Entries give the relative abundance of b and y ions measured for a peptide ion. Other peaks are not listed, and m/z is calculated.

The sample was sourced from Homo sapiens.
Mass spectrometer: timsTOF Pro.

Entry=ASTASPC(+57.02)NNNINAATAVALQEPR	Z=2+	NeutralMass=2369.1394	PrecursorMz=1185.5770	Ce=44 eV
529.273 = 30 y4
642.357 = 54 y5
713.394 = 76 y6
812.462 = 98 y7
1240.664 = 100 y12
1315.570 = 13 b13

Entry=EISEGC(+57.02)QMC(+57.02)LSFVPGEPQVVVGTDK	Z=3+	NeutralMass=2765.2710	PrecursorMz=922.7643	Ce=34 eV
243.134 = 53 b2
613.325 = 100 y12²⁺
916.467 = 55 y17²⁺
1225.642 = 6 y12

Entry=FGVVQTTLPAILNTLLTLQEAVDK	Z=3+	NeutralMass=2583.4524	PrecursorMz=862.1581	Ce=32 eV
432.245 = 43 y4
565.327 = 55 y10²⁺
672.872 = 100 y12²⁺
846.472 = 26 b8
903.478 = 32 y8
1016.562 = 49 y9
1354.773 = 65 b13

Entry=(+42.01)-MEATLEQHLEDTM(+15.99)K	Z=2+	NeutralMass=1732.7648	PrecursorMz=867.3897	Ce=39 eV
294.148 = 57 y2
303.101 = 100 b2
374.138 = 65 b3
395.196 = 75 y3
475.186 = 15 b4
510.223 = 69 y4
588.270 = 36 b5
639.265 = 54 y5
717.312 = 69 b6
752.349 = 85 y6
889.408 = 52 y7
982.430 = 84 b8
1017.467 = 60 y8
1095.514 = 25 b9
1146.510 = 21 y9
1224.557 = 51 b10
1339.583 = 42 b11
1360.641 = 51 y11
1440.631 = 38 b12

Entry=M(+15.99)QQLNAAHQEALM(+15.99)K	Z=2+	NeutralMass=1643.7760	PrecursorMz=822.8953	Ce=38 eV
294.148 = 100 y2
404.160 = 52 b3
407.232 = 73 y3
478.269 = 79 y4
517.244 = 67 b4
631.287 = 96 b5
773.361 = 53 b7
872.429 = 56 y7
910.420 = 75 b8
943.467 = 56 y8
1014.504 = 42 y9
1128.547 = 42 y10
1167.521 = 77 b10

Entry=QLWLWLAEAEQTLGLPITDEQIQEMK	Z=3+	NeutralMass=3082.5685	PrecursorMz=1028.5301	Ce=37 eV
535.254 = 91 y4
666.329 = 100 y11²⁺
727.393 = 56 b5
776.397 = 72 y6
807.924 = 78 y14²⁺
840.477 = 50 b6
911.514 = 35 b7
1121.514 = 23 y9
1331.651 = 41 y11

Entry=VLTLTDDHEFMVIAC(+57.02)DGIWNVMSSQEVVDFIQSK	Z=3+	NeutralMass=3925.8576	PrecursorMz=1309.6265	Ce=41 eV
362.203 = 23 y3
475.287 = 86 y4
737.383 = 63 y6
836.451 = 28 y7
855.922 = 100 y15²⁺
1034.014 = 91 y18²⁺
1171.543 = 85 y20²⁺
1366.685 = 85 y12

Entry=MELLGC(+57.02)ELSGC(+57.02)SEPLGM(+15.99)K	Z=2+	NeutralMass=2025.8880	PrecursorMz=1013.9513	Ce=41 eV
351.170 = 72 y3
374.174 = 58 b3
487.258 = 34 b4
544.280 = 72 b5
561.307 = 100 y5
704.311 = 58 b6
777.381 = 54 y7
833.353 = 55 b7
937.412 = 22 y8
946.437 = 22 b8
994.433 = 6 y9
1033.469 = 33 b9
1081.465 = 47 y10
1090.491 = 25 b10
1194.549 = 35 y11
1337.553 = 37 b12
1466.596 = 15 b13
1540.644 = 7 y14

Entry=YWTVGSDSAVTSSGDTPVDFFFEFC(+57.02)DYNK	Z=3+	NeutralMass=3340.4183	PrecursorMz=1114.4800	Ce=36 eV
539.246 = 65 y4
699.277 = 65 y5
846.345 = 52 y6
896.378 = 60 b8
914.898 = 48 y14²⁺
967.416 = 100 b9
975.388 = 39 y7
1066.484 = 43 b10
1122.456 = 98 y8
1138.478 = 57 y19²⁺
1614.692 = 38 b16

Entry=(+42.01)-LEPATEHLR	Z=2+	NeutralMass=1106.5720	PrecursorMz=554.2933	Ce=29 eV
288.203 = 40 y2
554.282 = 100 b5
554.305 = 6 y4
820.384 = 18 b7
823.442 = 10 y7
933.468 = 5 b8
952.485 = 5 y8

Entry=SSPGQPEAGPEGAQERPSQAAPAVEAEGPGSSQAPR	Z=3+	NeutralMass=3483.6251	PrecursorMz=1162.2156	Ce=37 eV
457.204 = 100 b5
702.353 = 61 y7
754.337 = 46 b8
799.406 = 91 y8
856.427 = 55 y9
1016.970 = 82 b21²⁺
1056.507 = 39 y11
1224.597 = 57 y25²⁺
1366.155 = 63 y28²⁺

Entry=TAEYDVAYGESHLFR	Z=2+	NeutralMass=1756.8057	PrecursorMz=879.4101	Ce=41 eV
302.135 = 69 b3
322.187 = 85 y2
435.271 = 28 y3
465.198 = 27 b4
572.330 = 46 y4
580.225 = 100 b5
659.362 = 70 y5
679.293 = 68 b6
788.405 = 28 y6
845.426 = 57 y7
913.394 = 28 b8
1008.490 = 32 y8
1079.527 = 43 y9
1099.458 = 35 b10
1178.595 = 13 y10
1293.622 = 22 y11
1456.686 = 28 y12

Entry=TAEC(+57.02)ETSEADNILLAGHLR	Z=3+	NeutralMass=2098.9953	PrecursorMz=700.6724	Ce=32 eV
503.811 = 100 y9²⁺
553.320 = 59 y5
591.208 = 50 b5
661.365 = 81 y12²⁺
666.405 = 39 y6
692.256 = 53 b6
704.881 = 76 y13²⁺
779.489 = 75 y7
964.463 = 68 y17²⁺

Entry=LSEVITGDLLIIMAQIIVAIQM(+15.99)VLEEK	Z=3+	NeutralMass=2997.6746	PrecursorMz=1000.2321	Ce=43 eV
330.166 = 100 b3
405.198 = 89 y3
429.234 = 68 b4
518.282 = 64 y4
542.318 = 78 b5
643.366 = 30 b6
764.386 = 17 y6
815.415 = 70 b8
892.444 = 44 y7
928.499 = 41 b9
1005.529 = 87 y8
1041.583 = 44 b10
1076.566 = 16 y9
1154.667 = 21 b11
1175.634 = 52 y10
1267.751 = 50 b12
1288.718 = 44 y11